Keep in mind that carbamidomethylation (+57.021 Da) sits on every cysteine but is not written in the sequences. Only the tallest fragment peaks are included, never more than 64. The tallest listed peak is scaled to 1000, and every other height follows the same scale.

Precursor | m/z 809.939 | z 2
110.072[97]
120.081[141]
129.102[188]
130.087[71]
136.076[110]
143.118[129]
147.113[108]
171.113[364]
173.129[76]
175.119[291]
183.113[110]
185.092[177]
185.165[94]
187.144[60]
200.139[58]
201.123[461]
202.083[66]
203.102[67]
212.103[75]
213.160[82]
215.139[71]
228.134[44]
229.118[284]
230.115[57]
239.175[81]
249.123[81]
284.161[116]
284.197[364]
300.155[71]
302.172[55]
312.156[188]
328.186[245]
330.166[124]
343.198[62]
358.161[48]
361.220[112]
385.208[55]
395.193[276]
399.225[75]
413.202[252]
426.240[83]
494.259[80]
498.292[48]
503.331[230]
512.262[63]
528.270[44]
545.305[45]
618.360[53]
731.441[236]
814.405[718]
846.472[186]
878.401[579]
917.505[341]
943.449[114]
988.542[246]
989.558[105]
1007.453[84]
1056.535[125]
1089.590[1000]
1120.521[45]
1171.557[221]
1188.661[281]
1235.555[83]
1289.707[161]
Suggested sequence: N(+0.98)LTTVTAADLDTVKR
Assignment confidence: 0.98
Elemental formula: C68H119N19O26
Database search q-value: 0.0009
Marked peaks: 175.119 [y1 +R]; 503.331 [y4 +TVK]; 618.360 [y5 +D]; 731.441 [y6 +L]; 846.472 [y7 +D]; 917.505 [y8 +A]; 988.542 [y9 +A]; 1089.590 [y10 +T]; 545.305 [y10²⁺]; 1188.661 [y11 +V]; 1289.707 [y12 +T]; 229.118 [b2 +N(+0.98)L]; 330.166 [b3 +T]; 312.156 [b3-H2O]; 413.202 [b4-H2O]; 201.123 [a2]; 302.172 [a3]; 185.092 [TT-H2O internal]; 187.144 [LT-CO internal]; 203.102 [TT internal]; 215.139 [LT internal]; 300.155 [ADL internal]; 343.198 [VTAA internal]

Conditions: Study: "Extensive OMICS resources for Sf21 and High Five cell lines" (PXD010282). Species in the dataset: Spodoptera frugiperda and Trichoplusia ni. Sample details: strain: Sf21; material: cells; extract: tryptic peptides, high pH reversed-phase prefractionated; method: MaxQuant Andromeda peak list, HCD FTMS. The peptides come from proteins digested with trypsin. Fragments with a clear isotope pattern were recalculated as singly charged ions.